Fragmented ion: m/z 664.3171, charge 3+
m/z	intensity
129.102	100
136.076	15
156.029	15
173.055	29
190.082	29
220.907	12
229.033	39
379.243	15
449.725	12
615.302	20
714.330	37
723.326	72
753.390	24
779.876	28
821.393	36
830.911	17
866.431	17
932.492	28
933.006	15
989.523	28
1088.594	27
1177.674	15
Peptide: KLHTTGDLTM[+15.9949]DTDLTAANG [0.90]
Modifications: oxidation on M10
Share of listed intensity explained: 46%
Bonds covered: 6 of 18
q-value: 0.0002
Protein's organism: Homo sapiens
Stretches of unproven order: K1-H3, T4-D7, L8-D11, T12-D13, T15-A17, N18-G19
Fragment ions:
mz,ion
723.326,b13²⁺
714.330,b13-H2O²⁺
821.393,b15-H2O²⁺
190.082,y2
173.055,y2-NH3
779.876,b14²⁺
753.390,b7
615.302,b11²⁺
379.243,b3

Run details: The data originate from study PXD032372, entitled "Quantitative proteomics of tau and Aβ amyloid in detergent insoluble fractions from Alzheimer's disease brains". This sample is of Homo sapiens origin. Sample details: material: frontal cortex; clinical group: Alzheimer's disease. Proteins were proteolysed with Lys-N. How were the spectra acquired? On Orbitrap Eclipse, using HCD.